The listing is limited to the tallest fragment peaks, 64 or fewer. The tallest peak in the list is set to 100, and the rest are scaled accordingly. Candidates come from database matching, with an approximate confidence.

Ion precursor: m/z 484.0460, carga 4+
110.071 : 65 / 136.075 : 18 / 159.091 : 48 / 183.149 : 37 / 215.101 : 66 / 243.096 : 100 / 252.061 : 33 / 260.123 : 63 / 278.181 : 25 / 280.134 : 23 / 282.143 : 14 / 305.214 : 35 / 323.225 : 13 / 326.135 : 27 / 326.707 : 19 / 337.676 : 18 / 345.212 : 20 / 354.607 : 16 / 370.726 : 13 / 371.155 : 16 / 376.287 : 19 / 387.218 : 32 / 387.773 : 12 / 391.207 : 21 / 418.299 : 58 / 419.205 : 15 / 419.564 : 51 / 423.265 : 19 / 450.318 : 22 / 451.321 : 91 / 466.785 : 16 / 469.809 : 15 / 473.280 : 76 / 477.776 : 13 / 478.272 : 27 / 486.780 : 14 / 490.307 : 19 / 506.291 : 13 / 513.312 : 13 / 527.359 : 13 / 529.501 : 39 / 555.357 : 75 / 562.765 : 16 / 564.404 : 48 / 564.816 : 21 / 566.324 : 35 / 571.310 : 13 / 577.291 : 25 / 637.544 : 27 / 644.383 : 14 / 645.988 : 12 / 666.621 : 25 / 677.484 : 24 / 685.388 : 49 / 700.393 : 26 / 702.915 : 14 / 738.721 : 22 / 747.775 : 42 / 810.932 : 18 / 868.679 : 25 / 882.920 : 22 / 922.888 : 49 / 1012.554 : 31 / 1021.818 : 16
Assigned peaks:
m/z 110.071: immonium H
m/z 159.091: immonium W
m/z 278.181: b2^2+
m/z 282.143: internal-PPS
m/z 305.214: tag ion
m/z 326.707: b3^2+
m/z 387.218: b7^3+
m/z 387.773: y4^2+
m/z 418.299: b1
m/z 419.205: internal-HPPS
m/z 419.564: b8^3+
m/z 451.321: y1
m/z 478.272: b6-H2O^2+
m/z 527.359: a2
m/z 555.357: b2
m/z 564.404: y2
m/z 571.310: b7-H2O^2+
m/z 677.484: y3
m/z 685.388: b9^2+
Proposed peptide: (tmtpro)-LHPPSHWPLIK(tmtpro)
Reliability: 0.99
Lower-ranked matches: n/a
Elemental formula: C81[13C]14H147N19[15N]4O19 | Calculated mass: 1932.1595 Da | Error: -2.4 ppm | Bonds covered: 7 of 10 | Protein's organism: Homo sapiens | Observed mass: 1932.155 Da | Order not fixed by the main ion series: P4-W7

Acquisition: Source species: Homo sapiens. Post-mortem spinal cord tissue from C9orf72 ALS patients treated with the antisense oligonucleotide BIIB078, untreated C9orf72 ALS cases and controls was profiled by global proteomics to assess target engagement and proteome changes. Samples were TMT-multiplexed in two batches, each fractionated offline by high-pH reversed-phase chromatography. Recorded for this sample: run type: fraction series; material: spinal cord tissue; extract: high-pH reversed-phase peptide fraction; fraction: 43. Digestion was done with trypsin. Fragment spectra were generated by HCD and measured on Orbitrap Astral.